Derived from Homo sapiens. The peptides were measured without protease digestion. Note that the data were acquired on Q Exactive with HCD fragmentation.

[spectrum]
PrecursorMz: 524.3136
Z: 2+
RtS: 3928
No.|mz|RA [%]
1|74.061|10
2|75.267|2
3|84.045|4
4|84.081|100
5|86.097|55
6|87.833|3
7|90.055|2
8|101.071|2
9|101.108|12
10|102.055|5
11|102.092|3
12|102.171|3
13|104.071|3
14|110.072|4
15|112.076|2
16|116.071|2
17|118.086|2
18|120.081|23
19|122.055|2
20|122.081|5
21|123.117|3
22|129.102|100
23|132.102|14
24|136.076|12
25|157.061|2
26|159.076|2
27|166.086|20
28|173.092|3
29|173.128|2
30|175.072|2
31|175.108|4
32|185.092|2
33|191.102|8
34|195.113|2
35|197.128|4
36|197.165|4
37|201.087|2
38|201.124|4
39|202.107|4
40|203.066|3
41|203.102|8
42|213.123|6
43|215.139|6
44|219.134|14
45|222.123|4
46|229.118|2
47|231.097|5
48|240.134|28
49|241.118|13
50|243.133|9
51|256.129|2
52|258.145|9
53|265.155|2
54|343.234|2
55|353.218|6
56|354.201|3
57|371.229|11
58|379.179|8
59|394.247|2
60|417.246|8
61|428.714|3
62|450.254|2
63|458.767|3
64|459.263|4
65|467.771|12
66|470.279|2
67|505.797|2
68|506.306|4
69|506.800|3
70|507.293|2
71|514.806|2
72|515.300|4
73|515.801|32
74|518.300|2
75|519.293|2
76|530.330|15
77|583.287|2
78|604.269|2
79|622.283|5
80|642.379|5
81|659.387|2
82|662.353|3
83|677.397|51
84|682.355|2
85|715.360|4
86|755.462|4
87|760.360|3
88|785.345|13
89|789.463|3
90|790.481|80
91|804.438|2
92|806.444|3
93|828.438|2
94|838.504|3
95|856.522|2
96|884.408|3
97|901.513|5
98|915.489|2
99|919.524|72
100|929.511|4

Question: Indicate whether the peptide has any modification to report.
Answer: Modifications to report: none.

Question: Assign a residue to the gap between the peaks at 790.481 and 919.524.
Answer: Peak-to-peak difference 129.043; matches glutamate (E), residue mass 129.043.

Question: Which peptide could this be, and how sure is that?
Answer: {"KEIFLREL": "very strong, 99%"}

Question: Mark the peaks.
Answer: 132.10 [y1 +L]; 417.25 [y3 +RE]; 530.33 [y4 +L]; 677.40 [y5 +F]; 790.48 [y6 +I]; 919.52 [y7 +E]; 258.15 [b2 +KE]; 371.23 [b3 +I]; 518.30 [b4 +F]; 394.25 [b6^2+ +LR]; 458.77 [b7^2+ +E]; 243.13 [y2-H2O]; 659.39 [y5-H2O]; 901.51 [y7-H2O]; 240.13 [b2-H2O]; 241.12 [b2-NH3]; 353.22 [b3-H2O]; 354.20 [b3-NH3]; 450.25 [b7-NH3^2+]; 101.11 [a1]; 343.23 [a3]; 515.80 [p-NH3^2+]; 84.05 [imm. E-H2O]; 84.08 [imm. K-NH3]; 86.10 [imm. L/I]; 102.06 [imm. E]; 120.08 [imm. F]